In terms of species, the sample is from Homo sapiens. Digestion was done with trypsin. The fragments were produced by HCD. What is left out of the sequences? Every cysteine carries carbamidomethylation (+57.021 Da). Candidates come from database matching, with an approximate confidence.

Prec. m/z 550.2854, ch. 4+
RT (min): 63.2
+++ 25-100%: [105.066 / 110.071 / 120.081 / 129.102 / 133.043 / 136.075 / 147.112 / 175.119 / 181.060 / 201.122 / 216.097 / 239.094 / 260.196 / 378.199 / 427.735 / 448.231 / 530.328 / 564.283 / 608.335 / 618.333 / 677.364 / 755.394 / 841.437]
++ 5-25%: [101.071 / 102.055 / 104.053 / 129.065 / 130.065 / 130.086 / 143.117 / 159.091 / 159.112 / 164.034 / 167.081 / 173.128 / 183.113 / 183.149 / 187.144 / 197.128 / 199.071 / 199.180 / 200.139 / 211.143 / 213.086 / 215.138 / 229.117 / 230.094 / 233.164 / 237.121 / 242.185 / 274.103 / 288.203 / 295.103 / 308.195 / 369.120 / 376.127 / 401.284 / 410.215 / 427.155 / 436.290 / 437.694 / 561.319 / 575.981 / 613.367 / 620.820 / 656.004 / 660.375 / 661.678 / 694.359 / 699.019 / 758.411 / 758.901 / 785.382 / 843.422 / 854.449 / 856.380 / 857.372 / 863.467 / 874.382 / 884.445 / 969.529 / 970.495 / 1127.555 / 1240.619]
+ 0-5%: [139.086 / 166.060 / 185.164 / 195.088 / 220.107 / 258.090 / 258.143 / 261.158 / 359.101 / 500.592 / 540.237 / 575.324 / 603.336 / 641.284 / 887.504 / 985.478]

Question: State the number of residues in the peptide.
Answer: It contains 19 residues.

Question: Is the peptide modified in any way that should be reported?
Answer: The answer is no.

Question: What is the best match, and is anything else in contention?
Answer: SQCPPIKFISADVHGIWSR, probability 0.99

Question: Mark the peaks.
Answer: Q immonium (101.07), H immonium (110.07), F immonium (120.08), C(cam) immonium (133.04), W immonium (159.09), internal-IS-CO (173.13), y1 (175.12), internal-IS-H2O (183.11), internal-PI-CO (183.15), internal-HG (195.09), b2-NH3 (199.07), internal-IS (201.12), internal-PI (211.14), b2 (216.10), internal-CP-CO (230.09), internal-FI-CO (233.16), internal-IK (242.19), internal-CP (258.09), internal-FI (261.16), internal-SAD (274.10), internal-PPI (308.20), b3-NH3 (359.10), b3 (376.13), y6^2 (378.20), y7^2 (427.74), internal-PPIK (436.29), y3 (448.23), y4 (561.32), y10^2 (564.28), y15^3 (575.98), y16^3 (608.34), y5 (618.33), y11^2 (620.82), y17^3 (661.68), y12^2 (694.36), y6 (755.39), y13^2 (758.41), y7 (854.45), y15^2 (863.47), y10 (1127.56)

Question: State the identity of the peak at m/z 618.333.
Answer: The ion observed at m/z 618.333 is y5. It represents the last 5 residues (GIWSR), charge 1+.